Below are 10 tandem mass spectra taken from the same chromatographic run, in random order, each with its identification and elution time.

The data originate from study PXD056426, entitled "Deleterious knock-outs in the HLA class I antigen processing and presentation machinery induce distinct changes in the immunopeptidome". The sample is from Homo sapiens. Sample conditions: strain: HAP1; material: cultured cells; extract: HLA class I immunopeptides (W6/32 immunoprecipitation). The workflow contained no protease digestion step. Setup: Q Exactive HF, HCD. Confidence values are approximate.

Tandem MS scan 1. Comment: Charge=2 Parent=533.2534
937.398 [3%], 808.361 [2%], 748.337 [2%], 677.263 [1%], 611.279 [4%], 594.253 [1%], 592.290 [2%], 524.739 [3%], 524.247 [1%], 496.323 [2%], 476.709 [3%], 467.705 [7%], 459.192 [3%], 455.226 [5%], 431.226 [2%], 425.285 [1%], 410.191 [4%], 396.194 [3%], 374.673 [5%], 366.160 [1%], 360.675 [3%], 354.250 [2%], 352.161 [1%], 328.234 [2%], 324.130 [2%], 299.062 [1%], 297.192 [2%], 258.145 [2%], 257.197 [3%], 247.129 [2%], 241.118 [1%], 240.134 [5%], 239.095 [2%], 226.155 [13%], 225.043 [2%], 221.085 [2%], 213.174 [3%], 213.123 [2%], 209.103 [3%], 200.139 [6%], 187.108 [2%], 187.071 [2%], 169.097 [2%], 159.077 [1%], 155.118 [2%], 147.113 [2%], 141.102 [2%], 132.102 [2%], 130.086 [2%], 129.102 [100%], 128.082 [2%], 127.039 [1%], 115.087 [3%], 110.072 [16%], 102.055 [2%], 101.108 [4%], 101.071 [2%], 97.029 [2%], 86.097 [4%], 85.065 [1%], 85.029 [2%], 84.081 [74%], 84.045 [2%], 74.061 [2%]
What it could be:
* KESEHHADL	99%
Peak identities:
84.045  Imm-E-H2O
84.081  Imm-K-NH3
86.097  Imm-L/I
101.108  a1
102.055  Imm-E
110.072  Imm-H
132.102  y1
240.134  b2-H2O
241.118  b2-NH3
247.129  y2
258.145  b2
324.130  internal HAD
352.161  y6-H2O(2+)
366.160  b6-NH3(2+)
374.673  b6(2+)
410.191  b7(2+)
455.226  y4
459.192  b8-NH3(2+)
467.705  b8(2+)
524.247  parent-H2O(2+)
524.739  parent-NH3(2+)
592.290  y5
594.253  b5-NH3
611.279  b5
748.337  b6
808.361  y7
937.398  y8
RT (min): 12.0

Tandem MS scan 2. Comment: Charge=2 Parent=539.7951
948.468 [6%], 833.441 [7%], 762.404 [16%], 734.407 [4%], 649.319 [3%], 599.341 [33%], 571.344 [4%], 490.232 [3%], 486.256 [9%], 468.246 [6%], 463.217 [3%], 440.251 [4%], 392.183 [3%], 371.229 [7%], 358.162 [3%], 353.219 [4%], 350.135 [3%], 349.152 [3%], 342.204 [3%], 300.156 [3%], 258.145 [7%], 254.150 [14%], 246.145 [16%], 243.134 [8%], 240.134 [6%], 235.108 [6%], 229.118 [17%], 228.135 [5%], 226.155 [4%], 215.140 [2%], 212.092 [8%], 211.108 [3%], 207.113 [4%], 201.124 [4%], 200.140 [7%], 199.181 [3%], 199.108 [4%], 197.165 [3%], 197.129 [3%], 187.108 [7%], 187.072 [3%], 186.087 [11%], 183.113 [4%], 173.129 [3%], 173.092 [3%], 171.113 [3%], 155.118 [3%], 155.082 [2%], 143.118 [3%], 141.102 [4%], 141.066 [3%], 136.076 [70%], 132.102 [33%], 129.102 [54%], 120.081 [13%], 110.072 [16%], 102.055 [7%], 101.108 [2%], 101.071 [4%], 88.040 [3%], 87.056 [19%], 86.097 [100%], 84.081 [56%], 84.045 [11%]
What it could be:
* KEIDIYANL	99%
Peak identities:
84.045  Imm-E-H2O
84.081  Imm-K-NH3
86.097  Imm-L/I
87.056  Imm-N
88.040  Imm-D
101.108  a1
102.055  Imm-E
132.102  y1
136.076  Imm-Y
186.087  internal AN
207.113  internal YA-CO
215.140  internal EI-CO
228.135  y2-H2O
229.118  y2-NH3
235.108  internal YA
240.134  b2-H2O
243.134  internal EI
246.145  y2
258.145  b2
300.156  y3-NH3
342.204  internal IDI
349.152  internal YAN
353.219  b3-H2O
358.162  internal EID
371.229  b3
392.183  internal DIY
463.217  y4-NH3
468.246  b4-H2O
486.256  b4
571.344  a5
599.341  b5
734.407  a6
762.404  b6
833.441  b7
RT (min): 79.8

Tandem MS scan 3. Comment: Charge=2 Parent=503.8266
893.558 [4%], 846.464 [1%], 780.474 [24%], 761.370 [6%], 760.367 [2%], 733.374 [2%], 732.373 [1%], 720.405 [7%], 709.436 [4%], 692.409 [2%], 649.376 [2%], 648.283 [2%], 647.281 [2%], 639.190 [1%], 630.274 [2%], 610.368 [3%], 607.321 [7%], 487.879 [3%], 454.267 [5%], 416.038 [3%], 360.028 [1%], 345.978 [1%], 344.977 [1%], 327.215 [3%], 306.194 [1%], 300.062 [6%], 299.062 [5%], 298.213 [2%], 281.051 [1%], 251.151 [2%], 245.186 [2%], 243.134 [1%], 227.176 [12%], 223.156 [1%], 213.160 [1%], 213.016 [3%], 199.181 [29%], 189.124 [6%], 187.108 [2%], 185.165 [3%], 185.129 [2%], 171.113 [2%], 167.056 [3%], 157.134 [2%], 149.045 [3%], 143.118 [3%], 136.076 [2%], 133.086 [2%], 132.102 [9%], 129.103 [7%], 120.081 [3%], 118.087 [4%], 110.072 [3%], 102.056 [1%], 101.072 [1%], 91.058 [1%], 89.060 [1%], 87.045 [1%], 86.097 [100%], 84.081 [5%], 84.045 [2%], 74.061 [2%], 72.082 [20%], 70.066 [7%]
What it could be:
* ILAVRPPQI	99%
Peak identities:
70.066  Imm-P
72.082  Imm-V
84.045  Imm-Q-NH3
86.097  Imm-L/I
101.072  Imm-Q
132.102  y1
143.118  internal AV-CO
157.134  internal LA-CO
171.113  internal AV
185.129  internal LA
199.181  a2
227.176  b2
243.134  y2-NH3
298.213  b3
327.215  internal AVR
454.267  y4
610.368  y5
692.409  y6-NH3
709.436  y6
780.474  y7
893.558  y8
RT (min): 83.8

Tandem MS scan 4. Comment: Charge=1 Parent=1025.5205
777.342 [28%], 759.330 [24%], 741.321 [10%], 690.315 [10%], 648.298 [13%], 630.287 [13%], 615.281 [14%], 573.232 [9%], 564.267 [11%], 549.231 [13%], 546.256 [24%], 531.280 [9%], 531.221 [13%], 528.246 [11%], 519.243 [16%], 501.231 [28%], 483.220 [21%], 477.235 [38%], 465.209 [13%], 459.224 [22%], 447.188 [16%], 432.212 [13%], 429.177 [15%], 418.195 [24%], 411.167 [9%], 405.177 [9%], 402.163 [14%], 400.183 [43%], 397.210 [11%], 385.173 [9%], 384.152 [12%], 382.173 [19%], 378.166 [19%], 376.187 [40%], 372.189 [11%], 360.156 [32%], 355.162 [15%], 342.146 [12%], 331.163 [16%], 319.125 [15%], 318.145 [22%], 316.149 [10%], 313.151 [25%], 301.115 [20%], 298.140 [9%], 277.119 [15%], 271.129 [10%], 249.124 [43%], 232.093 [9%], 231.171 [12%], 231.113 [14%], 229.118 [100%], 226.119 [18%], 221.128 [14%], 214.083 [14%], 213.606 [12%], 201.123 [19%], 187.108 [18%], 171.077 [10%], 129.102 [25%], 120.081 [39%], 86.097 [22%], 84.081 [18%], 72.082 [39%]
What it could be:
* VEFTSSGSVL	99%
Peak identities:
72.082  Imm-V
86.097  Imm-L/I
120.081  Imm-F
201.123  a2
214.083  internal SSG-H2O
229.118  b2
231.171  y2
232.093  internal SSG
319.125  internal SSGS
331.163  internal SGSV
360.156  internal EFT-H2O
376.187  b3
378.166  internal EFT
477.235  b4
531.280  y6-H2O
546.256  b5-H2O
564.267  b5
690.315  b7-H2O
777.342  b8-H2O
RT (min): 84.6

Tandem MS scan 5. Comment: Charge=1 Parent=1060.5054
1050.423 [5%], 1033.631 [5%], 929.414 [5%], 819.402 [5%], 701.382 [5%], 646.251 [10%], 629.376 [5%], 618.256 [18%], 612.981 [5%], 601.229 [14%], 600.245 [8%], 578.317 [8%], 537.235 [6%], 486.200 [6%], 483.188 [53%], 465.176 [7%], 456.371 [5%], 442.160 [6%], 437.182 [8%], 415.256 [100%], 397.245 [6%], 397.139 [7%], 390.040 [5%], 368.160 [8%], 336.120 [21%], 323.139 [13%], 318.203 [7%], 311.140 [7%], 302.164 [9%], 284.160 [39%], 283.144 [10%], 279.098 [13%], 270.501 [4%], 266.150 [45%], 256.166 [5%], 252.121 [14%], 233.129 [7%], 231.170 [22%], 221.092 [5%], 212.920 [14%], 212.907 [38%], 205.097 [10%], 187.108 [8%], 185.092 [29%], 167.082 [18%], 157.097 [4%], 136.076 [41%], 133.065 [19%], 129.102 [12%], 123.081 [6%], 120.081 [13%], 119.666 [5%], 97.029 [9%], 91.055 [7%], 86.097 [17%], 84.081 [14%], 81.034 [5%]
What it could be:
* FGYDYPSVL	99%
Peak identities:
86.097  Imm-L/I
120.081  Imm-F
136.076  Imm-Y
205.097  b2
231.170  y2
266.150  internal PSV-H2O
284.160  internal PSV
318.203  y3
336.120  internal GYD
368.160  b3
397.245  y4-H2O
415.256  y4
442.160  internal YDY
465.176  b4-H2O
483.188  b4
578.317  y5
618.256  a5
646.251  b5
RT (min): 105.5

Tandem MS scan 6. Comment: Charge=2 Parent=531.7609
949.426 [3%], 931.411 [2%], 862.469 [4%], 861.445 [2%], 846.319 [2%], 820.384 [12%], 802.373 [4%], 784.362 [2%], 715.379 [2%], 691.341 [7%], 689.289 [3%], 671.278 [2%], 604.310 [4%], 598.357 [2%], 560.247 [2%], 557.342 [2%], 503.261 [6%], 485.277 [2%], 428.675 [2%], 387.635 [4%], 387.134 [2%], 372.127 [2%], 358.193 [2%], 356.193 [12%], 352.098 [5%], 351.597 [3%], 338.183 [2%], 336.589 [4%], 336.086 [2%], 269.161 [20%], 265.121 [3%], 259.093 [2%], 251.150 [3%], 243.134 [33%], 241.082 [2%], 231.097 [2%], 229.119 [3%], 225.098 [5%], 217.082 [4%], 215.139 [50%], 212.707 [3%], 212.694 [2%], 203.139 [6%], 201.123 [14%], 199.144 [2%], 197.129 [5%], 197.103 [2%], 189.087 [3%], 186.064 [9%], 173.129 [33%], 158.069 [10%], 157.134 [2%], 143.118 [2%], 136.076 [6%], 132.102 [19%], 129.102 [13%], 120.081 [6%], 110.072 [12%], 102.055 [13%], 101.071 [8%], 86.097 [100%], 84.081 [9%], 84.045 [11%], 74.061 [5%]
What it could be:
* LEESTFSHL	99%
Peak identities:
74.061  Imm-T
84.045  Imm-E-H2O
86.097  Imm-L/I
102.055  Imm-E
110.072  Imm-H
120.081  Imm-F
132.102  y1
189.087  internal ST
197.103  internal SH-CO
215.139  a2
217.082  internal ES
225.098  internal SH
231.097  internal EE-CO
241.082  internal EE-H2O
243.134  b2
251.150  y2-H2O
259.093  internal EE
269.161  y2
338.183  y3-H2O
356.193  y3
503.261  y4
604.310  y5
691.341  y6
802.373  y7-H2O
820.384  y7
931.411  b8
949.426  y8
RT (min): 66.7

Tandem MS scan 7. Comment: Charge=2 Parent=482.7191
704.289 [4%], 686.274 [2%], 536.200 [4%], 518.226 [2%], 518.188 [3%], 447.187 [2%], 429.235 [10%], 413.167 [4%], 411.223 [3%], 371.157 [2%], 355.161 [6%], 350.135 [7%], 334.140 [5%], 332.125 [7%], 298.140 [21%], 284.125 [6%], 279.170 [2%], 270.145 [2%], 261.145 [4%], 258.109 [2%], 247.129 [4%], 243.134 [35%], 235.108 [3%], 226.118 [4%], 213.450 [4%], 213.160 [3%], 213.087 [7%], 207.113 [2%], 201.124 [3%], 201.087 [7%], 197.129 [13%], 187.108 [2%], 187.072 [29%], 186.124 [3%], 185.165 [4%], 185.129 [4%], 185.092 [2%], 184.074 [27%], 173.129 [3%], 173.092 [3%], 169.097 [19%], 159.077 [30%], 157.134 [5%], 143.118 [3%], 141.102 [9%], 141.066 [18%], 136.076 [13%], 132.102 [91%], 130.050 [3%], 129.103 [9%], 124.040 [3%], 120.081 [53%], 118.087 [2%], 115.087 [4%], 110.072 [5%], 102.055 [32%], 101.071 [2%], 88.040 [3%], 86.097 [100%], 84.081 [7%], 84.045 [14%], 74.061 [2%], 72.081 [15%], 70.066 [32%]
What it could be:
* GEFSDPAEL	99%
Peak identities:
70.066  Imm-P
84.045  Imm-E-H2O
86.097  Imm-L/I
88.040  Imm-D
102.055  Imm-E
120.081  Imm-F
132.102  y1
141.102  internal PA-CO
159.077  a2
169.097  internal PA
173.092  internal AE-CO
185.092  internal DP-CO
187.072  b2
201.087  internal AE
207.113  internal FS-CO
213.087  internal DP
235.108  internal FS
243.134  y2-H2O
261.145  y2
284.125  internal DPA
298.140  internal PAE
332.125  internal FSD-H2O
334.140  b3
350.135  internal FSD
371.157  internal SDPA
411.223  y4-H2O
413.167  internal DPAE
429.235  y4
447.187  internal FSDP
518.188  b5-H2O
536.200  b5
686.274  b7-H2O
704.289  b7
RT (min): 78.4

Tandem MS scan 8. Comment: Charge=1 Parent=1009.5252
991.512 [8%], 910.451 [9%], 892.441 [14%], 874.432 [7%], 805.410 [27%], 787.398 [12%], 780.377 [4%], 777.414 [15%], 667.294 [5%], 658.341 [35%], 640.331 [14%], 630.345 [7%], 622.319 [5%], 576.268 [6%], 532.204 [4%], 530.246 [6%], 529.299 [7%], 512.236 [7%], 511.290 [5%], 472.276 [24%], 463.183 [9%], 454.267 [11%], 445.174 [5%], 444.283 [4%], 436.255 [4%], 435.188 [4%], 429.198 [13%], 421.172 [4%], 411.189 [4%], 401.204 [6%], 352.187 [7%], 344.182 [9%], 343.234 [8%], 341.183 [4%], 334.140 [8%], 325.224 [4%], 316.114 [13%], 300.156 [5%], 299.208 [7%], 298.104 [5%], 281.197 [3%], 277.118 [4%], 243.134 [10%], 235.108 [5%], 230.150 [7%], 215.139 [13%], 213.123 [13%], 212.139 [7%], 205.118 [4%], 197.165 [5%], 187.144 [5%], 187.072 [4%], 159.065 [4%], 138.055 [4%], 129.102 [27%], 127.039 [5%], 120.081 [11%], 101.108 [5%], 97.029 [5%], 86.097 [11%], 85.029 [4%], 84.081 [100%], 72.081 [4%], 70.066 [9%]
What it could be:
* KTLEGEFSV	99%
Peak identities:
72.081  Imm-V
84.081  Imm-K-NH3
86.097  Imm-L/I
101.108  a1
120.081  Imm-F
205.118  y2
230.150  b2
298.104  internal EGE-H2O
300.156  internal LEG
316.114  internal EGE
334.140  internal GEF
343.234  b3
344.182  internal TLE
352.187  y3
401.204  internal TLEG
421.172  internal GEFS
429.198  internal LEGE
444.283  a4
454.267  b4-H2O
463.183  internal EGEF
472.276  b4
511.290  b5-H2O
529.299  b5
630.345  a6
640.331  b6-H2O
658.341  b6
667.294  y6
777.414  a7
780.377  y7
787.398  b7-H2O
805.410  b7
874.432  b8-H2O
892.441  b8
991.512  parent-H2O
RT (min): 67.1

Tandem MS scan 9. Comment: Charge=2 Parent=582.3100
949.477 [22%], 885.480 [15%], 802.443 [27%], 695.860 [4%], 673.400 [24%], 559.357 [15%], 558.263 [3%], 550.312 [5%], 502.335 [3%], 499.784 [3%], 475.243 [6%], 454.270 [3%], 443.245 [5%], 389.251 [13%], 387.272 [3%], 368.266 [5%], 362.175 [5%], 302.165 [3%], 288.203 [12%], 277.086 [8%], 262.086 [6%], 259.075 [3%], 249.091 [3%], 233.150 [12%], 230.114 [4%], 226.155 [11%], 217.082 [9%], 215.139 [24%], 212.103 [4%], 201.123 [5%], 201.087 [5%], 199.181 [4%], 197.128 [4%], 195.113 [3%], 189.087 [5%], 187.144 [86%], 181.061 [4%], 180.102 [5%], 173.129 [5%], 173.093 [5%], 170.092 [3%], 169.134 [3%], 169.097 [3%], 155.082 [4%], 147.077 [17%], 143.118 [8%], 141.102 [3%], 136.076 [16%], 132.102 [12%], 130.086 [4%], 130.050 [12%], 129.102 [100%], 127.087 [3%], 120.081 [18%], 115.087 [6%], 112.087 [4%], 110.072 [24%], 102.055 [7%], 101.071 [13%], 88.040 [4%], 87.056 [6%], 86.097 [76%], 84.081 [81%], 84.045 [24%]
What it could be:
* TLM[+15.9949]ENGITRL	99%
Peak identities:
84.045  Imm-E-H2O
86.097  Imm-L/I
87.056  Imm-N
102.055  Imm-E
112.087  Imm-R-NH3
132.102  y1
187.144  a2
197.128  b2-H2O
215.139  b2
288.203  y2
362.175  b3
389.251  y3
443.245  y8-CH4SO(2+)
475.243  y8(2+)
502.335  y4
550.312  parent-CH4SO(2+)
559.357  y5
673.400  y6
802.443  y7
885.480  y8-CH4SO
949.477  y8
RT (min): 63.0

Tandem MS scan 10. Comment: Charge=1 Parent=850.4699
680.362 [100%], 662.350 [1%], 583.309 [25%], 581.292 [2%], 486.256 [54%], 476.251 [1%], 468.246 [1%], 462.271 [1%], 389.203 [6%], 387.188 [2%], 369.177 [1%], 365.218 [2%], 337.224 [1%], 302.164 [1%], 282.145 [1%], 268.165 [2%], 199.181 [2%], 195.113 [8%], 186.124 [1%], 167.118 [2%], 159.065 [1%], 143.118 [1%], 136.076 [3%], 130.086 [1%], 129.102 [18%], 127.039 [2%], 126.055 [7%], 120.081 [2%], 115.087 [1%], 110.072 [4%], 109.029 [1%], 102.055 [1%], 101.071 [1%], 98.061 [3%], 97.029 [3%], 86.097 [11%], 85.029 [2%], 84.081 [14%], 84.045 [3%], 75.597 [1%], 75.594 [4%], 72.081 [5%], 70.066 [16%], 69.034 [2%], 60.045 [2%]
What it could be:
* AVPPPPSSV	98%
Peak identities:
60.045  Imm-S
70.066  Imm-P
72.081  Imm-V
143.118  a2
167.118  internal PP-CO
195.113  internal PP
268.165  b3
282.145  internal PPS
337.224  a4
365.218  b4
369.177  internal PPSS
389.203  y4
462.271  b5
468.246  y5-H2O
476.251  internal PPPPS
486.256  y5
583.309  y6
662.350  y7-H2O
680.362  y7
RT (min): 58.5